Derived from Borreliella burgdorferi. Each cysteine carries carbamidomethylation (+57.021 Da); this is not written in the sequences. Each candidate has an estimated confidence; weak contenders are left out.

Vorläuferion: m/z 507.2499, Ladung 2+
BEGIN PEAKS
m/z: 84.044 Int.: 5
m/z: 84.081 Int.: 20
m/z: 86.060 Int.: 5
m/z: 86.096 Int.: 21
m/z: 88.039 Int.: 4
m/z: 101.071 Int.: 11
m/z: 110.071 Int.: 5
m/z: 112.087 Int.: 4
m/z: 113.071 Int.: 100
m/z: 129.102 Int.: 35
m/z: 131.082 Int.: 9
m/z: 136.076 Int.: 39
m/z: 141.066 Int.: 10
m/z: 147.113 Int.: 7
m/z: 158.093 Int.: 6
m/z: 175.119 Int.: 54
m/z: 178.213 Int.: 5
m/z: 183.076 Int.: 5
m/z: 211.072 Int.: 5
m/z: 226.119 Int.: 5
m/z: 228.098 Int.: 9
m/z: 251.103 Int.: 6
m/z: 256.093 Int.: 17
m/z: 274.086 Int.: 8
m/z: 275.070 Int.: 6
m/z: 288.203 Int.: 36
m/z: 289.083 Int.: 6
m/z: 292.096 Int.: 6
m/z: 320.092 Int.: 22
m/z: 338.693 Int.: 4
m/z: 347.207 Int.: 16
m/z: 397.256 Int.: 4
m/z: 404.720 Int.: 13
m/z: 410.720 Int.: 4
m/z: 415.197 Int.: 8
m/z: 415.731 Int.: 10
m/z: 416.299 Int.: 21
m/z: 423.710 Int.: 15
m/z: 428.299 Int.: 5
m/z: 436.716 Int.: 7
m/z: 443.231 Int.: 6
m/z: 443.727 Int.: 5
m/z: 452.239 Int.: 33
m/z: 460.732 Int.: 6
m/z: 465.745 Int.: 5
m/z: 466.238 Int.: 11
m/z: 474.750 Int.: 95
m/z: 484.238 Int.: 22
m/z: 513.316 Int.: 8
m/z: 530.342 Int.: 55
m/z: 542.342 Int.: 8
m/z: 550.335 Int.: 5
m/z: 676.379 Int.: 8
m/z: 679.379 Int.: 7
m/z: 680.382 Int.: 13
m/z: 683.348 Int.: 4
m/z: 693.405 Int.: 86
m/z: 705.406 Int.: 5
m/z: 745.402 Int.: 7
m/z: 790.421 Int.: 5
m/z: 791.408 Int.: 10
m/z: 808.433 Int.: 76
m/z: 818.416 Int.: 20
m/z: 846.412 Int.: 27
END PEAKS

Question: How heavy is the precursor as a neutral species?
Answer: Computed: 1012.485 Da. Method: (m/z − 1.00728) × 2.

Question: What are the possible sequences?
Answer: [Acetyl]-M[Oxidation]T[Phospho]LNKLR - 0.90

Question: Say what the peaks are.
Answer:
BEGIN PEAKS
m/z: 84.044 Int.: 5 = none
m/z: 84.081 Int.: 20 = immonium K-NH3
m/z: 86.060 Int.: 5 = none
m/z: 86.096 Int.: 21 = immonium L/I
m/z: 88.039 Int.: 4 = none
m/z: 101.071 Int.: 11 = none
m/z: 110.071 Int.: 5 = none
m/z: 112.087 Int.: 4 = immonium R-NH3
m/z: 113.071 Int.: 100 = none
m/z: 129.102 Int.: 35 = none
m/z: 131.082 Int.: 9 = none
m/z: 136.076 Int.: 39 = none
m/z: 141.066 Int.: 10 = none
m/z: 147.113 Int.: 7 = none
m/z: 158.093 Int.: 6 = y(1)-NH3
m/z: 175.119 Int.: 54 = y(1)
m/z: 178.213 Int.: 5 = none
m/z: 183.076 Int.: 5 = none
m/z: 211.072 Int.: 5 = none
m/z: 226.119 Int.: 5 = none
m/z: 228.098 Int.: 9 = none
m/z: 251.103 Int.: 6 = none
m/z: 256.093 Int.: 17 = none
m/z: 274.086 Int.: 8 = none
m/z: 275.070 Int.: 6 = none
m/z: 288.203 Int.: 36 = y(2)
m/z: 289.083 Int.: 6 = none
m/z: 292.096 Int.: 6 = none
m/z: 320.092 Int.: 22 = none
m/z: 338.693 Int.: 4 = none
m/z: 347.207 Int.: 16 = none
m/z: 397.256 Int.: 4 = none
m/z: 404.720 Int.: 13 = none
m/z: 410.720 Int.: 4 = none
m/z: 415.197 Int.: 8 = none
m/z: 415.731 Int.: 10 = none
m/z: 416.299 Int.: 21 = y(3)
m/z: 423.710 Int.: 15 = none
m/z: 428.299 Int.: 5 = none
m/z: 436.716 Int.: 7 = none
m/z: 443.231 Int.: 6 = none
m/z: 443.727 Int.: 5 = none
m/z: 452.239 Int.: 33 = none
m/z: 460.732 Int.: 6 = none
m/z: 465.745 Int.: 5 = none
m/z: 466.238 Int.: 11 = none
m/z: 474.750 Int.: 95 = none
m/z: 484.238 Int.: 22 = none
m/z: 513.316 Int.: 8 = y(4)-NH3
m/z: 530.342 Int.: 55 = y(4)
m/z: 542.342 Int.: 8 = none
m/z: 550.335 Int.: 5 = none
m/z: 676.379 Int.: 8 = none
m/z: 679.379 Int.: 7 = none
m/z: 680.382 Int.: 13 = none
m/z: 683.348 Int.: 4 = none
m/z: 693.405 Int.: 86 = none
m/z: 705.406 Int.: 5 = none
m/z: 745.402 Int.: 7 = none
m/z: 790.421 Int.: 5 = none
m/z: 791.408 Int.: 10 = none
m/z: 808.433 Int.: 76 = none
m/z: 818.416 Int.: 20 = none
m/z: 846.412 Int.: 27 = none
END PEAKS

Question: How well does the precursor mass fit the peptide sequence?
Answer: Expected m/z 507.2461; deviation +7.5 ppm.

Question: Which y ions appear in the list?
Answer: y1, y2, y3 and y4.